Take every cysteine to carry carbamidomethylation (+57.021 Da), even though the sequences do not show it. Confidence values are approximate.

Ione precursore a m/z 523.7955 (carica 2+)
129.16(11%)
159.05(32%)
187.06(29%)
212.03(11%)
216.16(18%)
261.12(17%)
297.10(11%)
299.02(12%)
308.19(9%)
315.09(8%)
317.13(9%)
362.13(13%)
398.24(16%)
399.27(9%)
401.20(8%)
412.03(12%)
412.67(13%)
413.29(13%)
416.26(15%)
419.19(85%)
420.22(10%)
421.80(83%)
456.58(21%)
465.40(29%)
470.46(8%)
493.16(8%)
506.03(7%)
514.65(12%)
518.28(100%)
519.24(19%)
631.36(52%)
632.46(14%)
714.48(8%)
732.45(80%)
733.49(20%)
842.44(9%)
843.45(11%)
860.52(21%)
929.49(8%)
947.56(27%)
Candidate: VSQTIVGTGGK
Estimated confidence: secure, 99%
Elemental formula: C44H79N13O16; Monoisotopic mass: 1045.5768 Da; Mass error: -0.3 ppm; Intensity explained: 82%; Cleavages seen: 9 of 10; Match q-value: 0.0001
Annotation: 261.12 y3, 362.13 y4, 419.19 y5, 518.28 y6, 631.36 y7, 732.45 y8, 860.52 y9, 947.56 y10, 187.06 b2, 315.09 b3, 416.26 b4, 843.45 b9, 129.16 y1-H2O, 401.20 y5-H2O, 842.44 y9-H2O, 421.80 y9-H2O++, 929.49 y10-H2O, 465.40 y10-H2O++, 297.10 b3-H2O, 398.24 b4-H2O, 159.05 a2, 514.65 parent-H2O++, 420.22 y5 isotope, 519.24 y6 isotope, 632.46 y7 isotope, 733.49 y8 isotope

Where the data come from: Biological source: Methylorubrum extorquens PA1. Experimental condition: strain: PA1; material: bacterial cells; setting: in planta (Arabidopsis thaliana phyllosphere). The sample was digested using trypsin. MS instrument: Orbitrap Fusion | fragmentation: HCD. Low-resolution MS/MS; allow 0.5 m/z on fragment masses.